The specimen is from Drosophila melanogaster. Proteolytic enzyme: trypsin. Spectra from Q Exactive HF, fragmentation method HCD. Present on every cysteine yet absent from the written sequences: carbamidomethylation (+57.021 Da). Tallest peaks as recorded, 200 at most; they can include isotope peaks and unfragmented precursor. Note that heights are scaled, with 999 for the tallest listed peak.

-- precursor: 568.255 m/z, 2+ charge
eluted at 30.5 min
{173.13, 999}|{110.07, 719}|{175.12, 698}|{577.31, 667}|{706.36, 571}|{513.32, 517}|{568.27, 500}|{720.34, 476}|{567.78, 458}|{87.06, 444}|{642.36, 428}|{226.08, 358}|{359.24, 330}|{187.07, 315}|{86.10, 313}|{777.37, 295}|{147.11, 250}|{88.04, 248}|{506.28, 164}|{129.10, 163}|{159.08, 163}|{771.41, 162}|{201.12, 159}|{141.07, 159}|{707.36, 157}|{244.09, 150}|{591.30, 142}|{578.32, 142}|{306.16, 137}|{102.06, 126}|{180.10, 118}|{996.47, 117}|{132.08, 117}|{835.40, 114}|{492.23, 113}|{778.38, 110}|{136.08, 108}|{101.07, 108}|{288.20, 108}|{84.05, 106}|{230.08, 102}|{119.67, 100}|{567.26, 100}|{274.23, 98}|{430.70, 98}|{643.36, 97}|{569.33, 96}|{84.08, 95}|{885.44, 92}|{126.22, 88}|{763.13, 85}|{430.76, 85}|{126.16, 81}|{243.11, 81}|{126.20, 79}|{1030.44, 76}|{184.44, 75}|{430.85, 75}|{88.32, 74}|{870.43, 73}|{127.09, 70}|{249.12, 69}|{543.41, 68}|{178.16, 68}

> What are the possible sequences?
#1 ADNEEAM[Oxidation]AIR	confident, 99%

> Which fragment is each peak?
175.12 [y1] | 288.20 [y2] | 359.24 [y3] | 506.28 [y4] | 577.31 [y5] | 706.36 [y6] | 835.40 [y7] | 187.07 [b2] | 513.32 [y5-CH4SO] | 642.36 [y6-CH4SO] | 771.41 [y7-CH4SO] | 885.44 [y8-CH4SO] | 159.08 [a2] | 84.05 [imm. E-H2O] | 86.10 [imm. L/I] | 87.06 [imm. N] | 88.04 [imm. D] | 102.06 [imm. E] | 578.32 [y5 M+1] | 643.36 [y6-CH4SO M+1]

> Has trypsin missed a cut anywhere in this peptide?
No.

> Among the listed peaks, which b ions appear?
b2.

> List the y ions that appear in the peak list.
y1, y2, y3, y4, y5, y6 and y7.